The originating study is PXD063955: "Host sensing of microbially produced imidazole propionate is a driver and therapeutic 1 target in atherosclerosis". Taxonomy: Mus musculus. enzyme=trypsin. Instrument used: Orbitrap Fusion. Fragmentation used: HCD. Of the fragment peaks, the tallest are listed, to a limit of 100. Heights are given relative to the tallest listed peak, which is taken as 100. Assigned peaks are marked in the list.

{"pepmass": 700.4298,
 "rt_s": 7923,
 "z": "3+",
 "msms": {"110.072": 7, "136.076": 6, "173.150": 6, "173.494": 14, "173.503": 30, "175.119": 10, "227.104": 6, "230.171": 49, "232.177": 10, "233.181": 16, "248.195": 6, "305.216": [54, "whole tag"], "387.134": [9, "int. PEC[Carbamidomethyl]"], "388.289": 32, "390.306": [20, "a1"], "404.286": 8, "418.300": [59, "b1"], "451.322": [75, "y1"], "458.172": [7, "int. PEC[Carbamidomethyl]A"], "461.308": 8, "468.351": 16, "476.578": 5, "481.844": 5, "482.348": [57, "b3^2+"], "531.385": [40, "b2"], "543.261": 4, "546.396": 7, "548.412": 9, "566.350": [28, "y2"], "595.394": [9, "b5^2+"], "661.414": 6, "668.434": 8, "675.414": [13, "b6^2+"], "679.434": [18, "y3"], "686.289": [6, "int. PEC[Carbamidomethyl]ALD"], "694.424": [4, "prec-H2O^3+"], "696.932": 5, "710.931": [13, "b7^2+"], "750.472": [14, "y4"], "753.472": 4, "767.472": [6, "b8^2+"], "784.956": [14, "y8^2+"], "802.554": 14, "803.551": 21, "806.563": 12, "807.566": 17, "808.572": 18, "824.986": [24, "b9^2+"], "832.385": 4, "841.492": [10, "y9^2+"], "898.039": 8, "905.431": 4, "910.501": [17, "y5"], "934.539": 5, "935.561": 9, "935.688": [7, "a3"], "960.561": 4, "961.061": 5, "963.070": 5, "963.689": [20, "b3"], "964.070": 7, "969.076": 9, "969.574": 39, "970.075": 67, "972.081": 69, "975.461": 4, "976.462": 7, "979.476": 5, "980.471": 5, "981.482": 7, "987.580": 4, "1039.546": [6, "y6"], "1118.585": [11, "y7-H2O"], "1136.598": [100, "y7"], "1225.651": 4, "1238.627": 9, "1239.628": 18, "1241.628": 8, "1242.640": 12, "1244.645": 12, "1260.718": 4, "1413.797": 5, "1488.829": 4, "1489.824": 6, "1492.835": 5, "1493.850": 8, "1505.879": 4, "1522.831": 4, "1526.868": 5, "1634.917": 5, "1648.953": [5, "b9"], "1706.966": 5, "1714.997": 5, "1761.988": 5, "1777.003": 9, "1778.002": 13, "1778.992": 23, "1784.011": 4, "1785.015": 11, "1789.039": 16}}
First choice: [TMTpro]-LLK[TMTpro]PEC[Carbamidomethyl]ALDK[TMTpro] 99%
Mods: a TMTpro tag on the N-terminus, a TMTpro tag on K3, carbamidomethylation on C6 and a TMTpro tag on K10
Molecular formula: C76[13C]21H166N16[15N]6O25S
Precursor error: +1.6 ppm
Matched intensity: 44%
Backbone bonds with an ion: 9 of 9
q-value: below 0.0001
Observed mass: 2098.268 Da
Residues the ladder does not order: none